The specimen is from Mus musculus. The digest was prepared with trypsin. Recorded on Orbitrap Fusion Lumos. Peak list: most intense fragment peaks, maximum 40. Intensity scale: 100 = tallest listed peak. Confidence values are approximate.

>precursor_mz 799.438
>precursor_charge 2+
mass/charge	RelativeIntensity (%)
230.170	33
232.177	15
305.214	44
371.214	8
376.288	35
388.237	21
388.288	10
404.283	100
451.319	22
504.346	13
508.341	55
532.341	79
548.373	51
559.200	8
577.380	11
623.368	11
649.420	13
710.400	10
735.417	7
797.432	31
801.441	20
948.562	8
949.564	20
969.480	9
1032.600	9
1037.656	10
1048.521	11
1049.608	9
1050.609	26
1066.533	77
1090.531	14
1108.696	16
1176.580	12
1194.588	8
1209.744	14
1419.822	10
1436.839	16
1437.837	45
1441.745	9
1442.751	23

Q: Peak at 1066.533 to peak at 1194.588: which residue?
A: Gap of 128.055 observed, consistent with residue mass 128.059 for glutamine (Q).

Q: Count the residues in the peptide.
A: Peptide length = 10 residues.

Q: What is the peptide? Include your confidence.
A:
* [+304.2071]-VQPGDSSDGK[+304.2071] (confident, 99%)

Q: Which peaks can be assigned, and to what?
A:
mz,ion
305.214,intact tag
376.288,a1
404.283,b1
451.319,y1
504.346,a2
508.341,y2
532.341,b2
559.200,internal PGDSSD
623.368,y3
710.400,y4
797.432,y5
801.441,b5
969.480,y7
1048.521,y8-H2O
1066.533,y8
1090.531,b8
1176.580,y9-H2O
1194.588,y9

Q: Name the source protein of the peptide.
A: Biorientation of chromosomes in cell division protein 1-like 1 (Bod1l, E9Q6J5), residues 451 to 460.

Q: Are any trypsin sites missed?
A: There are none.

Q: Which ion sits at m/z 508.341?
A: The peak at m/z 508.341 is assigned to y2, which represents the last 2 residues (GK), charge 1+.

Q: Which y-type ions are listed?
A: y1, y2, y3, y4, y5, y7, y8 and y9.